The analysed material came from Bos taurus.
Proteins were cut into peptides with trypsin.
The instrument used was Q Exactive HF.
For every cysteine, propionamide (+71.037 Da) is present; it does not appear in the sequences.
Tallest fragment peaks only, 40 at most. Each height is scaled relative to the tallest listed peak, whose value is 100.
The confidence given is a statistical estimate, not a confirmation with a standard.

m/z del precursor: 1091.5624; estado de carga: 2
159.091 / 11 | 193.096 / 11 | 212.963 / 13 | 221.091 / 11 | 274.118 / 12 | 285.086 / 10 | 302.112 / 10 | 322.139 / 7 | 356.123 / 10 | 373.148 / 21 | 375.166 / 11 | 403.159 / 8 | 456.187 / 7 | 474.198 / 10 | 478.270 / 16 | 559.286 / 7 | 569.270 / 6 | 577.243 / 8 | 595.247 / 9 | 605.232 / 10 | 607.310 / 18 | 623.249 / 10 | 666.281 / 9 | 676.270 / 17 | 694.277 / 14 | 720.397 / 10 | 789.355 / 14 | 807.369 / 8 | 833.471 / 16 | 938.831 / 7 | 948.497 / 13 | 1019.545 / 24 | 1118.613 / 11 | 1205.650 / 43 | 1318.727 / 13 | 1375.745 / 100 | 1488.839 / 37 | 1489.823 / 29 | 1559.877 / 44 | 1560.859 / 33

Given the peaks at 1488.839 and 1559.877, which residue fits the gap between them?
Here the gap is 71.038, a match for alanine (A) with its residue mass of 71.037.

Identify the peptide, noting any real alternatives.
GYTN[+0.9840]WAIGLSVADLIESMLK
Certainty: 0.98

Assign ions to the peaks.
478.270 y4, 607.310 y5, 720.397 y6, 833.471 y7, 948.497 y8, 1019.545 y9, 1118.613 y10, 1205.650 y11, 1318.727 y12, 1375.745 y13, 1488.839 y14, 1559.877 y15, 221.091 b2, 322.139 b3, 623.249 b5, 694.277 b6, 807.369 b7, 605.232 b5-H2O, 676.270 b6-H2O, 789.355 b7-H2O, 193.096 a2, 595.247 a5, 274.118 int N[+0.9840]W-CO, 302.112 int N[+0.9840]W, 373.148 int N[+0.9840]WA, 403.159 int TN[+0.9840]W, 474.198 int TN[+0.9840]WA, 159.091 imm W

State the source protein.
L-lactate dehydrogenase B chain (LDHB, Q5E9B1), residues 247 to 266 (shared; other genes: 2).

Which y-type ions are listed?
y4, y5, y6, y7, y8, y9, y10, y11, y12, y13, y14 and y15.